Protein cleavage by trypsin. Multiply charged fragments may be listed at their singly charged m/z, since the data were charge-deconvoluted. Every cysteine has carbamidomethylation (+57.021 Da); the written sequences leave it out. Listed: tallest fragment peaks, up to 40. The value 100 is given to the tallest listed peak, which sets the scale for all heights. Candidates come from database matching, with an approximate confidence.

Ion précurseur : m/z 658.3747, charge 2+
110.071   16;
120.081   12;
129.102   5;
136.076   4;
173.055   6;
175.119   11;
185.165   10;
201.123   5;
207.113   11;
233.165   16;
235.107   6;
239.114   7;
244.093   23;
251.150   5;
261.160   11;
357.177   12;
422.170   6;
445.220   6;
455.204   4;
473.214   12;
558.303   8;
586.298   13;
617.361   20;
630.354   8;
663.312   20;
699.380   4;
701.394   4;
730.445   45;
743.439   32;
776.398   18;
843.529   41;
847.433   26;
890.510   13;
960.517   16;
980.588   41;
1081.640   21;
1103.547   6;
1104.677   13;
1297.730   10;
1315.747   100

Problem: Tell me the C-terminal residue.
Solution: Arginine, written R.

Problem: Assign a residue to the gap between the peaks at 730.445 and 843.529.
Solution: That is a gap of 113.084, so it matches leucine or isoleucine (L/I) (residue mass 113.084).

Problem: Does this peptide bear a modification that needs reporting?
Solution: None to report.

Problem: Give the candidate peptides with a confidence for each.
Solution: SFTHLITVLER, very strong, 99%

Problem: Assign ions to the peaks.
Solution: {"110.071": "imm(H)", "120.081": "imm(F)", "175.119": "y1", "201.123": "int. TV", "207.113": "a2", "235.107": "b2", "239.114": "int. TH", "251.150": "int. HL", "445.220": "a4", "455.204": "b4-H2O", "473.214": "b4", "558.303": "a5", "586.298": "b5", "617.361": "y5", "699.380": "b6", "730.445": "y6", "843.529": "y7", "980.588": "y8", "1081.640": "y9"}

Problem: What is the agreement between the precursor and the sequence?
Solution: +4.0 ppm, based on a calculated m/z of 658.3721.

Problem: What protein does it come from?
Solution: Nuclear cap-binding protein subunit 1 (LOC104220669, A0A1U7VU43, Nicotiana sylvestris), residues 549 to 559 (not unique: other genes encoding it, 2).

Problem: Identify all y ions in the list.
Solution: y1, y5, y6, y7, y8 and y9.